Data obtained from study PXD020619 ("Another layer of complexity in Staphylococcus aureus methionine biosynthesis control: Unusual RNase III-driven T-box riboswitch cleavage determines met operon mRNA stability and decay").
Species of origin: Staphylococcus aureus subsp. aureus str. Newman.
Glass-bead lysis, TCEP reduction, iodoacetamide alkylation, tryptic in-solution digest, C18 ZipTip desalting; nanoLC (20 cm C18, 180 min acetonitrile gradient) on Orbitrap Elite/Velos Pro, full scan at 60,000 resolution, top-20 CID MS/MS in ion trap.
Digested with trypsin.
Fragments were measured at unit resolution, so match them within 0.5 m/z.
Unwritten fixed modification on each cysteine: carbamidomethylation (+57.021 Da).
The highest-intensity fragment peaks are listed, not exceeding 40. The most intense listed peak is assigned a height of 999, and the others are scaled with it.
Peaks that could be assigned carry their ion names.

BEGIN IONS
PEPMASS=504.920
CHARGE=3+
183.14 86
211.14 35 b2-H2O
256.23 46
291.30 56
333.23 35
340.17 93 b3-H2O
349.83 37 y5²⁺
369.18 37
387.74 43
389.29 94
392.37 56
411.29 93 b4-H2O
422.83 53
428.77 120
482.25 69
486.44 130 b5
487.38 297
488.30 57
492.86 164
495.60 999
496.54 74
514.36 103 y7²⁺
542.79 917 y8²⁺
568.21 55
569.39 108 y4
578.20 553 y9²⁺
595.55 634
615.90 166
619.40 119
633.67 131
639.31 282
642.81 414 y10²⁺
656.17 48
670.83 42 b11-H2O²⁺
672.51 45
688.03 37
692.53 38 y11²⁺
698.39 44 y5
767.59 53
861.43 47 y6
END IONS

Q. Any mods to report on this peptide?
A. Yes, the peptide carries a heavy SILAC label on R6 and a heavy SILAC label on K12.

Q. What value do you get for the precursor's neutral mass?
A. The value is 1511.738 Da, the product of (m/z − 1.00728) and 3.

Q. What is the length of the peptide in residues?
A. The peptide has 12 residues.

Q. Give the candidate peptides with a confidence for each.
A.
#1 EVEAGR(+10)YEEWVK(+8), confident

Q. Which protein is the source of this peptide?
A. Valine--tRNA ligase (valS, A6QHJ8), residues 11 to 22.